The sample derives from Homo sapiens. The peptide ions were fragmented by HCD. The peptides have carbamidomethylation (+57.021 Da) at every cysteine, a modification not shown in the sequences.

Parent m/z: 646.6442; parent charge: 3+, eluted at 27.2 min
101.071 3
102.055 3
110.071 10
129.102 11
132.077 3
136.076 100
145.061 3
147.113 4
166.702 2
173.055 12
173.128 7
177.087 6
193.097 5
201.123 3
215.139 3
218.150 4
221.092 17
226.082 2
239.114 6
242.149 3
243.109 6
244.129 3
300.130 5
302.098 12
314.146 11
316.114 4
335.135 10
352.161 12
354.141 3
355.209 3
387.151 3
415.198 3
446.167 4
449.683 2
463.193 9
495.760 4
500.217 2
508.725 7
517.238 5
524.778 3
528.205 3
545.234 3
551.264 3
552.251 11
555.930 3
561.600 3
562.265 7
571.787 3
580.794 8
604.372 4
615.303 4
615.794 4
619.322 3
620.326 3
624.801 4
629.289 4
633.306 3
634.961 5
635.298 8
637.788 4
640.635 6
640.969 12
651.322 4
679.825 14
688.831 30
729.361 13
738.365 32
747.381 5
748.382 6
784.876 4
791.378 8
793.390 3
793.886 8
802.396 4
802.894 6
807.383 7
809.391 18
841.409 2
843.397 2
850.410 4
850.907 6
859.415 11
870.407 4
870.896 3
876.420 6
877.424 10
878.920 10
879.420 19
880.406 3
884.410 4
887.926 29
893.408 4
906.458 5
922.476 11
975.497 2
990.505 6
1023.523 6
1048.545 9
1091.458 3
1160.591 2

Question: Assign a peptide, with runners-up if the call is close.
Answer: YGNQVSEHTLGTVHTHSA 99%

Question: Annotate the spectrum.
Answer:
177.087: y2 +SA
314.146: y3 +H
415.198: y4 +T
552.251: y5 +H
651.322: y6 +V
809.391: y8 +GT
922.476: y9 +L
1023.523: y10 +T
1160.591: y11 +H
580.794: y11++
688.831: y13++ +SE
738.365: y14++ +V
802.396: y15++ +Q
859.415: y16++ +N
887.926: y17++ +G
221.092: b2 +YG
335.135: b3 +N
463.193: b4 +Q
562.265: b5 +V
508.725: b9++
633.306: y6-H2O
791.378: y8-H2O
571.787: y11-H2O++
679.825: y13-H2O++
729.361: y14-H2O++
793.390: y15-H2O++
793.886: y15-NH3++
850.410: y16-H2O++
850.907: y16-NH3++
878.920: y17-H2O++
879.420: y17-NH3++
446.167: b4-NH3
545.234: b5-NH3
449.683: b8-NH3++
500.217: b9-NH3++
635.298: b12-H2O++
193.097: a2
640.635: precursor-H2O+++
640.969: precursor-NH3+++
173.128: internal TV-CO
201.123: internal TV
215.139: internal TL
239.114: internal HT
243.109: internal NQ
300.130: internal GNQ
354.141: internal SEH
101.071: Q immonium
102.055: E immonium
110.071: H immonium
136.076: Y immonium
802.894: y15++ isotope

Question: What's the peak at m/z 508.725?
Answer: The m/z 508.725 peak is b9++, meaning the first 9 residues (YGNQVSEHT), charge 2+.